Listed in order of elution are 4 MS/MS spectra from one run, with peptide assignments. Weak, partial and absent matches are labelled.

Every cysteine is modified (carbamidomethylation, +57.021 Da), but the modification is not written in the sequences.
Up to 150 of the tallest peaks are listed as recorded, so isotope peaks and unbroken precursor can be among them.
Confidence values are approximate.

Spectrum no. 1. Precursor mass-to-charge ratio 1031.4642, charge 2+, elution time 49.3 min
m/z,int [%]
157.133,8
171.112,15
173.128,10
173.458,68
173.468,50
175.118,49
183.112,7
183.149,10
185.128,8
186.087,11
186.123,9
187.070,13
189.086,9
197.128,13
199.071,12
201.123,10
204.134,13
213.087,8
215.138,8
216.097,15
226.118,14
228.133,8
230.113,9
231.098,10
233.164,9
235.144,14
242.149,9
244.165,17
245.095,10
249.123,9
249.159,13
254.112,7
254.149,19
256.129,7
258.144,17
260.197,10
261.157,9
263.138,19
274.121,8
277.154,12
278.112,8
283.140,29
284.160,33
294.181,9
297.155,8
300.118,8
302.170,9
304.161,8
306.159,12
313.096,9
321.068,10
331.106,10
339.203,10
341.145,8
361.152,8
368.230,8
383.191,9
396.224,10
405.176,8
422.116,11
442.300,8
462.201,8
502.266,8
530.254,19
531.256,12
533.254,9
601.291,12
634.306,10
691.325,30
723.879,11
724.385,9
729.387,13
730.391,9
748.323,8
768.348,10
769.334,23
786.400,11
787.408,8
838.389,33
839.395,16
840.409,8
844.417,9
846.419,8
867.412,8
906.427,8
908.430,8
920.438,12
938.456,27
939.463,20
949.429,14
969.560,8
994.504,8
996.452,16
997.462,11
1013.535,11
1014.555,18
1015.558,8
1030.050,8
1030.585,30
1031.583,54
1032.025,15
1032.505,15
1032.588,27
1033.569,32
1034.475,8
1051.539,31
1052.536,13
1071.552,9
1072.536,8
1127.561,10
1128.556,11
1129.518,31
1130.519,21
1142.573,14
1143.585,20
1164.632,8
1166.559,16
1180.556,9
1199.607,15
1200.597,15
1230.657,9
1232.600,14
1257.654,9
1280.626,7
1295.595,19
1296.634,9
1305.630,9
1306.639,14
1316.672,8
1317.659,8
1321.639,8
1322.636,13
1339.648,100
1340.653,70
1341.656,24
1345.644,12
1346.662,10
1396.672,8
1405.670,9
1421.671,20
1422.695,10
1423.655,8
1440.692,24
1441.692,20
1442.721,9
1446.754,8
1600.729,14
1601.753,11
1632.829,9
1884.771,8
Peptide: GGAQFM[Oxidation]DYSMIDKAPEER at M+1 (possible) or GGAQFMDYSM[Oxidation]IDKAPEER at M+1 (unlikely)
These differ only in where the modification sits.
Fragment ions (first sequence): 175.118 = y1, 186.087 = b3, 304.161 = y2, 530.254 = y4, 531.256 = y4 M+1, 601.291 = y5, 729.387 = y6, 730.391 = y6 M+1, 844.417 = y7

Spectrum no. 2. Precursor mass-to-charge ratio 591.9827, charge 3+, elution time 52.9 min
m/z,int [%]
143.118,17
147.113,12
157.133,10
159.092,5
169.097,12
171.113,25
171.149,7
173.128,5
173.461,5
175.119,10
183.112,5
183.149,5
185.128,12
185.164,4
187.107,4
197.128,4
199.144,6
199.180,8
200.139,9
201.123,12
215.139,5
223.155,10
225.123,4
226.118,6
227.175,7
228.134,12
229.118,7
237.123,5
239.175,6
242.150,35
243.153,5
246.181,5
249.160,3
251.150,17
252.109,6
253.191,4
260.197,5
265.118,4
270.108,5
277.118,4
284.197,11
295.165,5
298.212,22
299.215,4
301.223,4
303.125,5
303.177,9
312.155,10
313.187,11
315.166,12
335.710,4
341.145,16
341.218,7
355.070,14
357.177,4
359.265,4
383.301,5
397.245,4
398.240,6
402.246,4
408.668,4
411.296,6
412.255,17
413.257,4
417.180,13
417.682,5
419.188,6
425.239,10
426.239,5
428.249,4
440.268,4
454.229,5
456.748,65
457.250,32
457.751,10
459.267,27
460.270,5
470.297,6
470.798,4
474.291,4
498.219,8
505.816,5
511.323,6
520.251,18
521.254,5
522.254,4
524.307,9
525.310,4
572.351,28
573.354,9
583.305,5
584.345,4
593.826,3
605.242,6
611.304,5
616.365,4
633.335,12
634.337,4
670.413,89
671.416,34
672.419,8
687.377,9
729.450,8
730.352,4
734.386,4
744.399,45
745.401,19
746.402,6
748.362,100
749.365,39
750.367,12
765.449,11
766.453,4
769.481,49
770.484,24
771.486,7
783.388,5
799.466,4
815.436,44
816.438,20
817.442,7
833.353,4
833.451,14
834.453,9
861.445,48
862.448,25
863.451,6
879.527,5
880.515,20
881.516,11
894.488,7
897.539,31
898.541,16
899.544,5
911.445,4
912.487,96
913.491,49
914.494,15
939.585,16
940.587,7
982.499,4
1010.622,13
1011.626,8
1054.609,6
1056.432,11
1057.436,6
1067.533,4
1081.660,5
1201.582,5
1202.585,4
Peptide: NHSEHLDPLINELLK at M+2 (possible)
Fragment ions: 147.113 = y1, 252.109 = b2, 260.197 = y2, 303.125 = b5(2+), 408.668 = b7-NH3(2+), 417.180 = b7(2+), 417.682 = b7(2+) M+1, 470.297 = y8(2+), 470.798 = y8(2+) M+1, 605.242 = b5, 616.365 = y5, 729.450 = y6, 748.362 = b13-NH3(2+), 833.353 = b7, 939.585 = y8, 940.587 = y8 M+1, 1054.609 = y9

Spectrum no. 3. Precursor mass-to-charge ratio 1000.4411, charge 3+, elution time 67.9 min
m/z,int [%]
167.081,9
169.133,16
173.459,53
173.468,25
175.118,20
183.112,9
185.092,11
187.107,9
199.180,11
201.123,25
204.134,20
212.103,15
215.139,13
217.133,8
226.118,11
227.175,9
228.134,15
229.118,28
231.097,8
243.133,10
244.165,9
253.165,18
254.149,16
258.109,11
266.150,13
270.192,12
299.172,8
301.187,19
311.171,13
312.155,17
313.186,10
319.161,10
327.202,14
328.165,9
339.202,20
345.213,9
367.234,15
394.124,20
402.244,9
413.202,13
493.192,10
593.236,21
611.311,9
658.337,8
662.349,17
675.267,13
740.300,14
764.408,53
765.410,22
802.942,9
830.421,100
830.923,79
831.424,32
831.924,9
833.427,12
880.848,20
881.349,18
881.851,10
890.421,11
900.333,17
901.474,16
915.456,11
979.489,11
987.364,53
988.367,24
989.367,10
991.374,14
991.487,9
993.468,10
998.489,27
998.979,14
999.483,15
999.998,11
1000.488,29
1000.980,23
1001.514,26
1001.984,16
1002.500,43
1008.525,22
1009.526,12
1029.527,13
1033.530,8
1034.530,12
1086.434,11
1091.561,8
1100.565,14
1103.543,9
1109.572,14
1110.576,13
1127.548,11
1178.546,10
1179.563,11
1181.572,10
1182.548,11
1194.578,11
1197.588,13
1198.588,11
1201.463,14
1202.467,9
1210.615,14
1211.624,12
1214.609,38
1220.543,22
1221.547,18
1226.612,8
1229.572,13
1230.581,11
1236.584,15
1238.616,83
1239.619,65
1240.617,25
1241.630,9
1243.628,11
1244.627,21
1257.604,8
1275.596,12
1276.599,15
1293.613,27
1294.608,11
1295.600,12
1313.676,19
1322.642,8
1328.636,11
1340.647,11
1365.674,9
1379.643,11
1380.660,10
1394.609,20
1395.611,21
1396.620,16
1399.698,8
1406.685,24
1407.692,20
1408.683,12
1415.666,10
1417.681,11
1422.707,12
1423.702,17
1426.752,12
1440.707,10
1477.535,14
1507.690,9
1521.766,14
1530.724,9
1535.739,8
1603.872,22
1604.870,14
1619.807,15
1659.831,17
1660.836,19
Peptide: LRPSYFPFTEPSVEM[Oxidation]DVSCFNCDGK at M+1 (confident)
Monoisotopic mass: 2997.2983 Da
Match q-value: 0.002
Fragment ions: 175.118 = b3-H2O(2+), 187.107 = y2-NH3, 204.134 = y2, 231.097 = y4-H2O(2+), 253.165 = b2-NH3, 270.192 = b2, 319.161 = y3, 413.202 = EPSV internal, 593.236 = y5, 675.267 = PSVEM[Oxidation]D internal, 740.300 = y6, 764.408 = b6, 765.410 = b6 M+1, 880.848 = y15(2+), 881.349 = y15(2+) M+1, 881.851 = y15(2+) M+2, 890.421 = b15-H2O(2+), 900.333 = y7, 987.364 = y8, 988.367 = y8 M+1, 989.367 = y8 M+2, 1008.525 = b8, 1009.526 = b8 M+1, 1086.434 = y9, 1091.561 = b9-H2O, 1109.572 = b9, 1110.576 = b9 M+1, 1201.463 = y10, 1202.467 = y10 M+1, 1238.616 = b10, 1239.619 = b10 M+1, 1240.617 = b10 M+2, 1241.630 = b10 M+3, 1422.707 = b12, 1423.702 = b12 M+1, 1477.535 = y12, 1521.766 = b13

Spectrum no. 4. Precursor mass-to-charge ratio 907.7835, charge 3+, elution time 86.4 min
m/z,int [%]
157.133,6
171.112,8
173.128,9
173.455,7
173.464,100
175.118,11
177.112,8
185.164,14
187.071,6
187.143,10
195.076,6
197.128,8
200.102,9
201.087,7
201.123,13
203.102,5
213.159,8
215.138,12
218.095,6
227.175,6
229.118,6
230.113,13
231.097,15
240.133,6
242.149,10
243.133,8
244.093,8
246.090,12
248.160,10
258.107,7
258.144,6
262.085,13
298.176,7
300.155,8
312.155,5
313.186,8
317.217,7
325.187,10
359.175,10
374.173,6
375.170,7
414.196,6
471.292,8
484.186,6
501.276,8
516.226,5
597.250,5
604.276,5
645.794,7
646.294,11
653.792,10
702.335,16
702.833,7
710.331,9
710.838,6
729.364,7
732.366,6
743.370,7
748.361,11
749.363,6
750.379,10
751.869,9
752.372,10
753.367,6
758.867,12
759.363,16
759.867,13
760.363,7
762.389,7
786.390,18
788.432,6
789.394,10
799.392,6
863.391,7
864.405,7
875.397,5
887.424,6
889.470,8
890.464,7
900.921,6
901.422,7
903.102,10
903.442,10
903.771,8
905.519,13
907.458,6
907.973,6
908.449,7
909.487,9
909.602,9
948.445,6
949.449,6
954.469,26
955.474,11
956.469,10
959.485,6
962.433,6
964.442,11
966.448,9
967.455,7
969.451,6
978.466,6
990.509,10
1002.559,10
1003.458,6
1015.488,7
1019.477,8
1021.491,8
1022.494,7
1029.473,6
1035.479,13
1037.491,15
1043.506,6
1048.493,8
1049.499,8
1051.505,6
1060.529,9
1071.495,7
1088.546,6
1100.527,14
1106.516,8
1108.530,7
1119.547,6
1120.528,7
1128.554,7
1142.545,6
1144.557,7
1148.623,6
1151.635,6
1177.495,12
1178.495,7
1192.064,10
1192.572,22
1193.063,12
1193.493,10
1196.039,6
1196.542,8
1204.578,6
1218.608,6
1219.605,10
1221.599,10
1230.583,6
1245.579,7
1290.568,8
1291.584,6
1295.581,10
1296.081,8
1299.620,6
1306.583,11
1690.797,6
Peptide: NMITGAAQM[Oxidation]DGAILVVAATDGVMAQTR (possible) or NMITGAAQM[Oxidation]DAGILVVAATDGVMAQTR (possible)
More than one sequence is compatible with the scan.
Fragment ions (first sequence): 175.118 = y1, 218.095 = a2, 246.090 = b2, 359.175 = b3, 762.389 = y7, 978.466 = y9, 1049.499 = y10, 1120.528 = y11, 1177.495 = b12, 1178.495 = b12 M+1, 1219.605 = y12, 1290.568 = b13

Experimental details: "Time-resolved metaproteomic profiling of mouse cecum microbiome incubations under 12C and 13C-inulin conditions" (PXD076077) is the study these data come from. enzyme=trypsin. Data were collected with HCD fragmentation on Orbitrap Fusion.